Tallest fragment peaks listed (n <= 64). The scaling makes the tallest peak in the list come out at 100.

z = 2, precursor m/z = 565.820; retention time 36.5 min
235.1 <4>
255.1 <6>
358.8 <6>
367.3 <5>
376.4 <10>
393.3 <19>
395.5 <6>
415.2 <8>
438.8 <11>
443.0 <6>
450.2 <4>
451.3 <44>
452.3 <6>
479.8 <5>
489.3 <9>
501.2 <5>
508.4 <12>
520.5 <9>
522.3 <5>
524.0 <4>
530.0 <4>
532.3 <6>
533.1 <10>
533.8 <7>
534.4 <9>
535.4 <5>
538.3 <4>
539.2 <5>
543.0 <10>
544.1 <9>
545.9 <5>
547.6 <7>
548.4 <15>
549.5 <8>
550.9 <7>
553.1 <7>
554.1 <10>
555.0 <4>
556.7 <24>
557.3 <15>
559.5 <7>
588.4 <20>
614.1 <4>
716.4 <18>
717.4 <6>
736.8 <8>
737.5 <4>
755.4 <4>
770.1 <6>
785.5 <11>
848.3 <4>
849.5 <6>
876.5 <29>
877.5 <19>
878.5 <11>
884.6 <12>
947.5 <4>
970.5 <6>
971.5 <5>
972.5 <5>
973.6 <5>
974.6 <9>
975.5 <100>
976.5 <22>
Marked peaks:
| m/z | ion |
|---|---|
| 255.1 | y2 +VH |
| 415.2 | y3 +C[+57.0215] |
| 755.4 | y6 +LVQ |
| 489.3 | b2 +[+304.2071]-AL |
| 588.4 | b3 +V |
| 716.4 | b4 +Q |
| 876.5 | b5 +C[+57.0215] |
| 975.5 | b6 +V |
| 947.5 | a6 |
| 556.7 | parent-H2O^2+ |
| 717.4 | b4 isotope |
| 877.5 | b5 isotope |
| 976.5 | b6 isotope |
Best candidate: [+304.2071]-ALVQC[+57.0215]VH
Posterior probability: 0.99
Formula: C43[13C]7H84N12[15N]2O13S | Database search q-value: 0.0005 | Protein: Spermatogenesis-associated protein 20 (SPATA20, Q8TB22) | Position in protein: 717-723 | Organism: Homo sapiens | Observed mass: 1129.625 Da

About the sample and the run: In terms of species, the sample is from Homo sapiens. The sample: material: retina (macular punch inferior to fovea); mixed in multiplex: post-mortem interval 12 h and 18 h, 7 donors; fraction: high pH fraction 22% acetonitrile. Digestion: trypsin. The spectra come from Orbitrap Eclipse, and fragmentation was by CID. Low-resolution MS/MS; allow 0.5 m/z on fragment masses.